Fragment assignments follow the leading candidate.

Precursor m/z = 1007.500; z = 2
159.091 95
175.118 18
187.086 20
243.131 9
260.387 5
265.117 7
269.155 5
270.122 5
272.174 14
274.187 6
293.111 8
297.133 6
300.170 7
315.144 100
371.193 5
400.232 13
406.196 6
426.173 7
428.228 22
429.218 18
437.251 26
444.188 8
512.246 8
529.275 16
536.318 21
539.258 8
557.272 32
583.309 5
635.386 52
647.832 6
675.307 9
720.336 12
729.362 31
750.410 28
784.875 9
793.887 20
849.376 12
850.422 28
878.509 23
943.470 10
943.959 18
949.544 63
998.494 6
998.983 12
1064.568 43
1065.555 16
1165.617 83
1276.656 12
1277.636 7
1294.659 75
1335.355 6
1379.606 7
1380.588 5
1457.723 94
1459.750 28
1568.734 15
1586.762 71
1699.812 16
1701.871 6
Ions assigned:
175.118 y1
274.187 y2
437.251 y3
536.318 y4
635.386 y5
750.410 y6
878.509 y7
949.544 y8
1064.568 y9
1165.617 y10
583.309 y10^2
1294.659 y11
647.832 y11^2
1457.723 y12
729.362 y12^2
1586.762 y13
793.887 y13^2
850.422 y14^2
943.470 y15^2
315.144 b3
428.228 b4
557.272 b5
720.336 b6
849.376 b7
1379.606 b12
1276.656 y11-H2O
1277.636 y11-NH3
784.875 y13-H2O^2
297.133 b3-H2O
539.258 b5-H2O
400.232 a4
529.275 a5
998.494 p-H2O^2
998.983 p-NH3^2
243.131 internal-LE
265.117 internal-EY-CO
272.174 internal-WL-CO
293.111 internal-EY
300.170 internal-WL
406.196 internal-LEY
159.091 immonium W
Matches:
  GAWLEYETDAKDVVYVR: high
Modified residues: none
Theoretical neutral mass: 2012.9844 Da
Matched intensity: 85%
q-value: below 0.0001
Protein match: DNA-directed RNA polymerase subunit beta (rpoB, A0ABM5M3Q1)
Position in protein: 167-183
Organism: Bacillus atrophaeus
Order taken from the database: G1-A2

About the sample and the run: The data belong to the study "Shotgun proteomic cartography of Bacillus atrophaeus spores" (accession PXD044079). Origin (species): Bacillus atrophaeus ATCC 9372. Peptides were produced with trypsin as the protease. The peptides were measured on Q Exactive HF.